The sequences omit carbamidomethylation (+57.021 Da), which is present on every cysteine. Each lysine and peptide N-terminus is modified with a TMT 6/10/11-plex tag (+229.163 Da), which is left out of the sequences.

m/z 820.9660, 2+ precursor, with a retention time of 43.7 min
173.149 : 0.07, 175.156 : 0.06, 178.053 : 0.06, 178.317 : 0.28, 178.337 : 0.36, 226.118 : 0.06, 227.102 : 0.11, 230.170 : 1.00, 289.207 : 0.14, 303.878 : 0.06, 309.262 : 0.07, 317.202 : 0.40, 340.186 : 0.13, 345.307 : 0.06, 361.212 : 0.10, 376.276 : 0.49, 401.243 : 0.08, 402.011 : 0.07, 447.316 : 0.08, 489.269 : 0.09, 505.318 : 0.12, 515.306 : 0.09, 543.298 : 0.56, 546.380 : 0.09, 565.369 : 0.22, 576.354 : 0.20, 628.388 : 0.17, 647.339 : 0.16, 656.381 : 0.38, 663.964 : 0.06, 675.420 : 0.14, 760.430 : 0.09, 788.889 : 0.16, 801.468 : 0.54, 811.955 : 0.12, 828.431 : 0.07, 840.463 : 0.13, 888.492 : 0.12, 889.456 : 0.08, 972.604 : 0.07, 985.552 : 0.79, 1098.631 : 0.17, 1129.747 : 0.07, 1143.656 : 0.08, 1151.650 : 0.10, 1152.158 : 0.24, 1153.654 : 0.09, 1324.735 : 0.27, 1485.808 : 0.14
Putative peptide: SPELPSPQAEK [very strong]
PTMs: only the fixed ones | Monoisotopic mass: 1639.9187 Da | Explained intensity: 65% | Bond coverage: 8 of 10 | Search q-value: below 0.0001 | Protein: Mitochondrial disaggregase (CLPB, Q9H078) | Organism: Homo sapiens | Order not fixed by the main ion series: P2-E3, P7-Q8
Fragment matches:
internal-PQ: 226.12
internal-PE: 227.10
intact tag: 230.17
a1: 289.21
b1: 317.20
internal-PEL: 340.19
y1: 376.28
y2: 505.32
a3: 515.31
b3: 543.30
y3: 576.35
a4: 628.39
b4: 656.38
y5: 801.47
prec-H2O^2: 811.96
b6: 840.46
y6: 888.49
y7: 985.55
y8: 1098.63
y10: 1324.74

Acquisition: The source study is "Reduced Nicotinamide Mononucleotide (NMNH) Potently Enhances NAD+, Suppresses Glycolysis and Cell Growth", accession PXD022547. The analysed material came from Homo sapiens. Sample details: material: cultured cells. Protease: trypsin. The peptide ions were fragmented by HCD; the mass spectrometer was Orbitrap Fusion Lumos.